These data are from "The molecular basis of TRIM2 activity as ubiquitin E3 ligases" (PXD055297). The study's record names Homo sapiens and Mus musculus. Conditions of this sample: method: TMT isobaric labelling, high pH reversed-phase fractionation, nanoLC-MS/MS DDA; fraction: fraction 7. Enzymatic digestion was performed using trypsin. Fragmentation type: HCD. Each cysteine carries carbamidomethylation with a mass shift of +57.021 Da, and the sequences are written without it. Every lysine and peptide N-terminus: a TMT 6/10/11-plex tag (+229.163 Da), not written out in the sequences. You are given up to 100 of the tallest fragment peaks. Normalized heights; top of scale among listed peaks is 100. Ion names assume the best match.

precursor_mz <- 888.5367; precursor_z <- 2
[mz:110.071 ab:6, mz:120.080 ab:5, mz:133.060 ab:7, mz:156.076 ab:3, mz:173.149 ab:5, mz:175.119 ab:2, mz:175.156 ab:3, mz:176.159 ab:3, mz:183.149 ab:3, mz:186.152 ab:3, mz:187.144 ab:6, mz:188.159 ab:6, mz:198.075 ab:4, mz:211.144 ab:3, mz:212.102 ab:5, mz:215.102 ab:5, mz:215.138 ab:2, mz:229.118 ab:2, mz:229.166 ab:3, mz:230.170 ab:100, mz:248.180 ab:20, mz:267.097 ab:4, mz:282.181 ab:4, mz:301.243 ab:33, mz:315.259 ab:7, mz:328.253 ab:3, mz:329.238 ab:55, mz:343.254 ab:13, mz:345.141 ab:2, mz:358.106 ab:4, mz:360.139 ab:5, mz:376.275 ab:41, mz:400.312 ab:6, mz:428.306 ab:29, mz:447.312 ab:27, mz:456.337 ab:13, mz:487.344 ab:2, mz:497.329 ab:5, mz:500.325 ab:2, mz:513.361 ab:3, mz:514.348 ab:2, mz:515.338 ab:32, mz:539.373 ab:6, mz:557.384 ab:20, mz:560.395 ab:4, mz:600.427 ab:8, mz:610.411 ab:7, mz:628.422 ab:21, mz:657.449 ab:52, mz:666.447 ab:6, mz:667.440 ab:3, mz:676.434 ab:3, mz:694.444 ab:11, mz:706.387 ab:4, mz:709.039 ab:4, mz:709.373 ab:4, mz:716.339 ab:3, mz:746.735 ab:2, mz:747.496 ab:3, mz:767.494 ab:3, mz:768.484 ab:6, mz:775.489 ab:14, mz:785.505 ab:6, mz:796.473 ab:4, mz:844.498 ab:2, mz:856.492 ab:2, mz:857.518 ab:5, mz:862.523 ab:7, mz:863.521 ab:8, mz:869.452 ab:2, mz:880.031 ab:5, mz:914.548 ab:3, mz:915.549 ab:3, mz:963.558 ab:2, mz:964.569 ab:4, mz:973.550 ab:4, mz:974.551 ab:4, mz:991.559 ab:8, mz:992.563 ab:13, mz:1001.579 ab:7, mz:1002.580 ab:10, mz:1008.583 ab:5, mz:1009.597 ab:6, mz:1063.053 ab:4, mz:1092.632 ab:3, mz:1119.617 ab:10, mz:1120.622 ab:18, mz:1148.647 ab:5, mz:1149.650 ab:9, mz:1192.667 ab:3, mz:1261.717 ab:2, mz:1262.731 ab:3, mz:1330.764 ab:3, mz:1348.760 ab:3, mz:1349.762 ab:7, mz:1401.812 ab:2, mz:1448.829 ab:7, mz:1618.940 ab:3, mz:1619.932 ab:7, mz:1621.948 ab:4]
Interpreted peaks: y1 at 376.275 | y2 at 447.312 | y3 at 560.395 | y4 at 657.449 | y5 at 785.505 | y6 at 914.548 | y7 at 1001.579 | y8 at 1148.647 | y10 at 1348.760 | b1 at 329.238 | b2 at 428.306 | b3 at 515.338 | b4 at 628.422 | b5 at 775.489 | b6 at 862.523 | b7 at 991.559 | b8 at 1119.617 | y5-17 at 768.484 | y10-18 at 1330.764 | b3-18 at 497.329 | b4-18 at 610.411 | b7-18 at 973.550 | a1 at 301.243 | a2 at 400.312 | a3 at 487.344 | a4 at 600.427 | a5 at 747.496 | internal PL-28 at 183.149 | internal PL at 211.144 | internal PLA at 282.181 | internal SEQ at 345.141 | F immonium at 120.080 | tag ion at 230.170 | b6 iso1 at 863.521 | y6 iso1 at 915.549 | b7-18 iso1 at 974.551
Best candidate: VVSLFSEQPLAK (confidence 99%)
Theoretical neutral mass: 1775.0599 Da
Error: -0.6 ppm
Backbone bonds with an ion: 11 of 11
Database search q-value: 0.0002
Species: Mus musculus
Order not fixed by the main ion series: none